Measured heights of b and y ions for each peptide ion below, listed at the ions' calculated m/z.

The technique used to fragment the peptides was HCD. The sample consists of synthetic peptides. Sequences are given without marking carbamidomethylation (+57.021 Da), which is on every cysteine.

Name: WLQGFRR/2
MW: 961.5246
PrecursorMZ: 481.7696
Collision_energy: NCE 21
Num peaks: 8
175.119 999 y1
300.171 619 b2
332.188 574 y5++
388.730 564 y6++
428.229 318 b3
535.310 472 y4
663.369 567 y5
788.420 959 b6

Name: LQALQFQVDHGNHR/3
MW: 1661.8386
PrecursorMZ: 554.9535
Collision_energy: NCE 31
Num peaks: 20
175.119 270 y1
242.150 625 b2
310.654 27 y5++
312.178 28 y2
313.187 375 b3
368.168 24 y6++
417.702 27 y7++
481.731 34 y8++
483.242 274 y4
555.265 999 y9++
619.295 232 y10++
620.301 495 y5
675.837 315 y11++
676.341 166 b12++
711.355 868 y12++
735.328 300 y6
775.385 102 y13++
834.397 290 y7
962.455 216 y8
1109.524 194 y9

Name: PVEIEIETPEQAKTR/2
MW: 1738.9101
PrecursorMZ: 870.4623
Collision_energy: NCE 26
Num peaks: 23
175.119 109 y1
197.128 215 b2
276.167 41 y2
326.171 679 b3
404.262 28 y3
439.255 387 b4
475.299 39 y4
568.298 715 b5
603.357 41 y5
651.338 72 y11++
681.382 435 b6
707.880 163 y12++
772.402 556 y13++
810.424 337 b7
821.936 111 y14++
829.453 999 y7
911.472 326 b8
930.500 741 y8
1059.543 804 y9
1172.627 630 y10
1301.670 524 y11
1414.754 154 y12
1543.796 89 y13

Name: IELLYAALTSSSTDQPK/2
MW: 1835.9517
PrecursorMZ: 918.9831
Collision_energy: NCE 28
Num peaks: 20
147.113 123 y1
243.134 522 b2
244.166 327 y2
356.218 836 b3
372.224 103 y3
469.302 109 b4
487.251 90 y4
588.299 93 y5
632.365 159 b5
675.331 118 y6
703.403 214 b6
762.363 196 y7
774.440 271 b7
849.395 526 y8
950.443 999 y9
1063.527 710 y10
1134.564 746 y11
1205.601 894 y12
1368.664 734 y13
1481.748 134 y14

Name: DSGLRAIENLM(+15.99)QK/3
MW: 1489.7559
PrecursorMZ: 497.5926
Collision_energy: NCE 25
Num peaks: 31
147.113 22 y1
203.066 185 b2
260.088 17 b3
265.140 8 b5++
268.149 12 y4++
275.171 32 y2
300.659 42 b6++
325.171 21 y5++
357.201 19 b7++
373.172 8 b4
389.692 12 y6++
421.722 22 b8++
422.207 110 y3
446.234 5 y7++
478.743 16 b9++
529.273 15 b5
535.285 77 b10++
535.291 77 y4
559.803 75 y9++
600.310 111 b6
616.345 87 y10++
644.856 999 y11++
649.334 185 y5
688.372 99 y12++
713.394 74 b7
778.376 119 y6
842.437 37 b8
891.460 4 y7
956.480 30 b9
962.498 4 y8
1069.564 4 b10

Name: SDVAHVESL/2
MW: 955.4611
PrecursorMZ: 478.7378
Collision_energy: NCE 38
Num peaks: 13
110.071 999 immonium H
132.102 971 y1
203.066 537 b2
219.134 652 y2
302.135 185 b3
373.172 61 b4
510.231 809 b5
584.304 120 y5
609.299 430 b6
655.341 91 y6
738.342 357 b7
754.409 73 y7
869.436 55 y8

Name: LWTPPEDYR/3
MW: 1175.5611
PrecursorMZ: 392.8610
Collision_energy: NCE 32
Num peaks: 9
175.119 325 y1
300.171 151 b2
338.182 999 y2
340.156 74 y5++
388.682 16 y6++
453.209 229 y3
498.271 66 b4
582.252 163 y4
679.305 390 y5

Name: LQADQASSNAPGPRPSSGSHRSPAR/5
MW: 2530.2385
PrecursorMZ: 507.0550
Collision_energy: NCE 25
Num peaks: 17
175.119 30 y1
242.150 104 b2
313.187 24 b3
428.214 43 b4
464.580 15 y13+++
483.587 45 y14+++
515.938 999 y15+++
539.617 135 y16+++
556.273 153 b5
577.631 282 y17+++
606.642 502 y18+++
627.310 79 b6
635.653 504 y19+++
659.332 86 y20+++
714.342 13 b7
740.360 14 y22+++
915.417 16 b9